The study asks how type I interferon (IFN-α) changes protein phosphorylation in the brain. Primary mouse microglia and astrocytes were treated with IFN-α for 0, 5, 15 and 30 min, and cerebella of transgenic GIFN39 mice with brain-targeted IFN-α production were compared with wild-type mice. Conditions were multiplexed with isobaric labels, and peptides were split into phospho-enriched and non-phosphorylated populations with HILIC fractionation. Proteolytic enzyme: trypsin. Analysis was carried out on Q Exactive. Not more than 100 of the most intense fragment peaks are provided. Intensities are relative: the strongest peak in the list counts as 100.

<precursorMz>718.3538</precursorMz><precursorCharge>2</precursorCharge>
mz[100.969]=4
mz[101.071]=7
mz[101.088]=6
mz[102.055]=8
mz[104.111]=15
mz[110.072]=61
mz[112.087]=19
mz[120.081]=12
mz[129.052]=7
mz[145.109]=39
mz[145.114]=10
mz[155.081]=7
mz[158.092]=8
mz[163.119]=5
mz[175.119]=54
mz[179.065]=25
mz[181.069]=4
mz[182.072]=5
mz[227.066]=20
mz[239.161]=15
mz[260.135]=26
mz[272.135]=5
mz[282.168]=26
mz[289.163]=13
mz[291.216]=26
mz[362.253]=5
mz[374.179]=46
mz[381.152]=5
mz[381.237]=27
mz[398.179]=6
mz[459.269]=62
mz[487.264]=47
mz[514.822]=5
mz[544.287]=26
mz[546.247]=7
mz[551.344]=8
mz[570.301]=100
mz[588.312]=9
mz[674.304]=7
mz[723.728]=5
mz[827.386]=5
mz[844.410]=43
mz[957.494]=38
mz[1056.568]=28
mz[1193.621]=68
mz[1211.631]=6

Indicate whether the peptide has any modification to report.
Yes. Modification entry: an iTRAQ 4-plex tag on the N-terminus and phosphorylation on S9.

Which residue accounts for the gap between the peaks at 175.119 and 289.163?
It works out to 114.044, which fits asparagine (N) (residue mass 114.043).

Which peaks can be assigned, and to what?
  101.071 immonium Q
  110.072 immonium H
  112.087 immonium R-NH3
  145.109 whole tag
  158.092 y1-NH3
  175.119 y1
  272.135 y2-NH3
  282.168 b1
  289.163 y2
  381.237 b2
  546.247 y5-H3PO4
  551.344 b4
  674.304 y6-H3PO4
  844.410 y8-H3PO4
  957.494 y9-H3PO4
  1056.568 y10-H3PO4

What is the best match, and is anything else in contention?
[+144.1021]-HVIGLQMGS[+79.9663]NR (99%)

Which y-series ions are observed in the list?
y1 and y2.